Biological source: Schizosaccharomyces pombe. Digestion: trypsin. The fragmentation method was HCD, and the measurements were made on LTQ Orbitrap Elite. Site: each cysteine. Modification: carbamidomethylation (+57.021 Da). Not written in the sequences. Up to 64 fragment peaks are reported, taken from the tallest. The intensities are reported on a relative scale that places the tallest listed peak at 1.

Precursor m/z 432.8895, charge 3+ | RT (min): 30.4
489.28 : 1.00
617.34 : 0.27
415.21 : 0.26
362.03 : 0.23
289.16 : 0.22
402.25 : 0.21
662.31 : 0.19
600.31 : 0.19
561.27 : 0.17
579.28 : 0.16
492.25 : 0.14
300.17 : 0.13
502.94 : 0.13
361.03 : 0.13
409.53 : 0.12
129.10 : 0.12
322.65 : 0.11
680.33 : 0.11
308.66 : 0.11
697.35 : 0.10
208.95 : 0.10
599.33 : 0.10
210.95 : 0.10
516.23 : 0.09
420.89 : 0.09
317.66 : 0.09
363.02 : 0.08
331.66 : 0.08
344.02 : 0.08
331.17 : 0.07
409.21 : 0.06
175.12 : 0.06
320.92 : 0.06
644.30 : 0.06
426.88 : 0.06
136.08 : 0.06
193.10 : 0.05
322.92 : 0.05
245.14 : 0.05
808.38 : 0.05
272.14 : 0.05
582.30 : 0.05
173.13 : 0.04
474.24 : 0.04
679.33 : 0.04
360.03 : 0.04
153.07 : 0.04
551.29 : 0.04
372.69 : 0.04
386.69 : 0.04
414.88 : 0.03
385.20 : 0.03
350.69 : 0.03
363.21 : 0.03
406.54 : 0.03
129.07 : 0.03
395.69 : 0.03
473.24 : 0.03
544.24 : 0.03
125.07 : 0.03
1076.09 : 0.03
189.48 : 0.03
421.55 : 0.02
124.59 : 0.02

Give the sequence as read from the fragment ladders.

With m/z 432.8895 and charge 3+, the precursor has a neutral mass of 1295.647 Da.

The y series goes from the C-terminus, and its starting value is water plus a proton (19.018):
y1 175.12: +156.10 = R
y2 289.16: +114.04 = N
y3 402.25: +113.09 = L/I
y4 489.28: +87.03 = S
y5 617.34: +128.06 = Q
MH+ - last y ion: 679.31 = unidentified residues

b series, reading in from the N-terminus, initial value a proton (1.007):
b(n) 363.21: +362.20 = unidentified residues
b(n) 492.25: +129.04 = E
b(n) 579.28: +87.03 = S
b(n) 680.33: +101.05 = T
b(n) 808.38: +128.05 = Q

What the steps support is [gap 362.20]ESTQSLNR; they leave the rest open. I and L are not distinguished.

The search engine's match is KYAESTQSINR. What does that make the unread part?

362.20 Da is KYA, whose residues add up to 362.195.
Peptide mass: 1295.647 Da (calculated).

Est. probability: 99%
Matched peaks: 136.08 = imm(Y); 175.12 = y1; 245.14 = y4++; 272.14 = y2-NH3; 289.16 = y2; 300.17 = y5-H2O++; 331.66 = b6-H2O++; 350.69 = y6-H2O++; 363.21 = b3; 395.69 = b7-H2O++; 402.25 = y3; 426.88 = p-H2O+++; 474.24 = b4-H2O; 489.28 = y4; 492.25 = b4; 561.27 = b5-H2O; 579.28 = b5; 599.33 = y5-H2O; 600.31 = y5-NH3; 617.34 = y5; 662.31 = b6-H2O; 680.33 = b6; 808.38 = b7